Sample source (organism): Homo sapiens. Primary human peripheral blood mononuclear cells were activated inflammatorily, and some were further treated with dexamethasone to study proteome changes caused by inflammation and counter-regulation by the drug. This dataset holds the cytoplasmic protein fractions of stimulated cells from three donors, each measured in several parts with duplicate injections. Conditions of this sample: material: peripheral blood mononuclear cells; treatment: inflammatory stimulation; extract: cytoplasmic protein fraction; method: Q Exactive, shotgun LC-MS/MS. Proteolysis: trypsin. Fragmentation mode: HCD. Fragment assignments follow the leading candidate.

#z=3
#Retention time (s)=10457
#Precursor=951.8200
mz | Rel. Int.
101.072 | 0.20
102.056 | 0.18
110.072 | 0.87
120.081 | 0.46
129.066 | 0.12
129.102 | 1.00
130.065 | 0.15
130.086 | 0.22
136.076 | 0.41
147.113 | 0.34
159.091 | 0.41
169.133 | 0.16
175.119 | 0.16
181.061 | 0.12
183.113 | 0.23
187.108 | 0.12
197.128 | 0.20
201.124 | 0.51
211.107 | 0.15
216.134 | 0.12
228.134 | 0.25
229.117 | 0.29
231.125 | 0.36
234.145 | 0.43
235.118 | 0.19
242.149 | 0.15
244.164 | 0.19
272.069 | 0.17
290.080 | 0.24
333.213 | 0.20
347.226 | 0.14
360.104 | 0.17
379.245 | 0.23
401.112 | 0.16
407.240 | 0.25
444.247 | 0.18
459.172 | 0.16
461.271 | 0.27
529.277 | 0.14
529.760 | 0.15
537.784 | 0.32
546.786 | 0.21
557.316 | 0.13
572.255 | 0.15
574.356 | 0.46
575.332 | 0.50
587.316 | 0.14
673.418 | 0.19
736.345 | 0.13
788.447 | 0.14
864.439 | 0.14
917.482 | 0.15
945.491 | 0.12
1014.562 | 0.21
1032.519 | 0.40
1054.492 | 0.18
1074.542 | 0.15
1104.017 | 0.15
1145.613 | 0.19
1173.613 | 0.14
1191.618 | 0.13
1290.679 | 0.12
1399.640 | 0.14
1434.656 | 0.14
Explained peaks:
- 147.113: y1 +K
- 234.145: y2 +S
- 333.213: y3 +V
- 461.271: y4 +Q
- 574.356: y5 +I
- 673.418: y6 +V
- 788.447: y7 +D
- 917.482: y8 +E
- 1032.519: y9 +D
- 1145.613: y10 +I
- 1434.656: y12 +C[Carbamidomethyl]E
- 229.117: b2 +EV
- 546.786: b10++
- 1191.618: b11 +V
- 129.102: y1-H2O
- 130.086: y1-NH3
- 216.134: y2-H2O
- 444.247: y4-NH3
- 211.107: b2-H2O
- 575.332: b5-H2O
- 1074.542: b10-H2O
- 537.784: b10-H2O++
- 1173.613: b11-H2O
- 587.316: b11-H2O++
- 102.056: a1
- 201.124: a2
- 945.491: prec-H2O+++
- 187.108: int(SV)
- 228.134: int(VQ)
- 235.118: int(HP)
- 242.149: int(IQ)
- 272.069: int(C[Carbamidomethyl]E-H2O)
- 290.080: int(C[Carbamidomethyl]E)
- 360.104: int(DED)
- 459.172: int(DEDV)
- 101.072: imm. Q
- 110.072: imm. H
Likeliest peptide: EVVKHPSVESVVQC[Carbamidomethyl]EIDEDVIQVSK via the M+1 peak, probability 90%
Formula: C122H202N32O44S | Matched intensity: 65% | Organism: Homo sapiens | Residues whose order the peaks leave open: E1-V2, V3-S10, V12-Q13, C14-E15